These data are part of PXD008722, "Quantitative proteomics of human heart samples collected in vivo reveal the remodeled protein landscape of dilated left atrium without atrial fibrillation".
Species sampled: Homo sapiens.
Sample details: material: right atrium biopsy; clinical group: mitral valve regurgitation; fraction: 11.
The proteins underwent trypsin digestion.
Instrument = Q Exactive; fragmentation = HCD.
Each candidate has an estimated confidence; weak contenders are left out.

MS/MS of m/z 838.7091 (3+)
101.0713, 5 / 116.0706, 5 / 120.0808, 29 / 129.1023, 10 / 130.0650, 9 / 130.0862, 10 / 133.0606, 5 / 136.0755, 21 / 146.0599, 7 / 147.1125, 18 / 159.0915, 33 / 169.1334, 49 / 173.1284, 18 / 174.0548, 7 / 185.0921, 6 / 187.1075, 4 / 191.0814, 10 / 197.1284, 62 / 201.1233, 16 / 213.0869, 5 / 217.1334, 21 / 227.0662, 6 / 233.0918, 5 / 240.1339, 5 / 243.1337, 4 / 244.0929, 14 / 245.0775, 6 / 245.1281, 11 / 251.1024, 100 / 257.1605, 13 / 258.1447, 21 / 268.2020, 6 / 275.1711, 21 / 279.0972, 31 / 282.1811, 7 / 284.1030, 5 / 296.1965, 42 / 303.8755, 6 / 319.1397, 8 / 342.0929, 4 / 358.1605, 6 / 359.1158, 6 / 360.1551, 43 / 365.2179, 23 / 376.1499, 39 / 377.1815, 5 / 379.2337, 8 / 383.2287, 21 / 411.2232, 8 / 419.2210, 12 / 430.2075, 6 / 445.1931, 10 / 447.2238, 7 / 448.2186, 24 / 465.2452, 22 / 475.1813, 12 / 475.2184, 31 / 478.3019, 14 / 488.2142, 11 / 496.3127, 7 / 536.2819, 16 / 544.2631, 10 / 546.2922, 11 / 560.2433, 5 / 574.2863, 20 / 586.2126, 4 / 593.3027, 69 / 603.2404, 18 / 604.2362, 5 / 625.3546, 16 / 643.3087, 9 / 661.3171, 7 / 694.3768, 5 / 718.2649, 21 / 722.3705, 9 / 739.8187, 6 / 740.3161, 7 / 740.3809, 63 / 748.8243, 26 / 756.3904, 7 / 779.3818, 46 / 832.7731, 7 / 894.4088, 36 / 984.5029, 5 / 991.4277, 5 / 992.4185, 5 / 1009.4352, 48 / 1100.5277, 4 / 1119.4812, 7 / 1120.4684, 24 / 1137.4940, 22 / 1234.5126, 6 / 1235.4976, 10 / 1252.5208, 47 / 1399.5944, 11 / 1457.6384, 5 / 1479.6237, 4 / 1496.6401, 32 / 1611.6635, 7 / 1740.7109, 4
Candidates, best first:
1. DYPVVSIEDPFDQDDWGAW(+3.99)QK: probable, 90%
Theoretical neutral mass: 2513.1023 Da; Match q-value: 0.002; Protein match: Alpha-enolase (ENO1, P06733); Position in protein: 286-306; Organism: Homo sapiens; Order not shown by the fragments: D1-Y2
Fragment annotation: imm(Q) = 101.0713 | imm(F) = 120.0808 | y(1)-H2O = 129.1023 | y(1)-NH3 = 130.0862 | imm(Y) = 136.0755 | y(1) = 147.1125 | imm(W) = 159.0915 | internal PV-CO = 169.1334 | internal SI-CO = 173.1284 | internal DP-CO = 185.0921 | internal VS = 187.1075 | internal PV = 197.1284 | internal SI = 201.1233 | internal DP = 213.0869 | internal PF-CO = 217.1334 | internal ED-H2O = 227.0662 | internal IE = 243.1337 | internal DQ = 244.0929 | internal ED = 245.0775 | internal PF = 245.1281 | a(2) = 251.1024 | y(2)-H2O = 257.1605 | y(2)-NH3 = 258.1447 | y(2) = 275.1711 | b(2) = 279.0972 | internal PVV = 296.1965 | internal W(+3.99)Q = 319.1397 | internal IED = 358.1605 | internal DPF = 360.1551 | b(3) = 376.1499 | internal PVVS = 383.2287 | internal SIED = 445.1931 | a(4) = 447.2238 | y(3)-NH3 = 448.2186 | y(3) = 465.2452 | internal DPFD = 475.1813 | b(4) = 475.2184 | internal PFDQ = 488.2142 | internal PVVSI = 496.3127 | y(4) = 536.2819 | a(5) = 546.2922 | y(9)-H2O 2+ = 560.2433 | b(5) = 574.2863 | y(5) = 593.3027 | internal PFDQD = 603.2404 | internal PVVSIE = 625.3546 | b(6)-H2O = 643.3087 | b(6) = 661.3171 | internal PFDQDD = 718.2649 | y(12)-H2O 2+ = 739.8187 | y(12)-NH3 2+ = 740.3161 | y(12) 2+ = 748.8243 | b(7)-H2O = 756.3904 | y(6) = 779.3818 | y(7) = 894.4088 | y(8)-H2O = 991.4277 | y(8)-NH3 = 992.4185 | y(8) = 1009.4352 | y(9)-H2O = 1119.4812 | y(9)-NH3 = 1120.4684 | y(9) = 1137.4940 | y(10)-H2O = 1234.5126 | y(10)-NH3 = 1235.4976 | y(10) = 1252.5208 | y(11) = 1399.5944 | y(12)-NH3 = 1479.6237 | y(12) = 1496.6401 | y(13) = 1611.6635 | y(14) = 1740.7109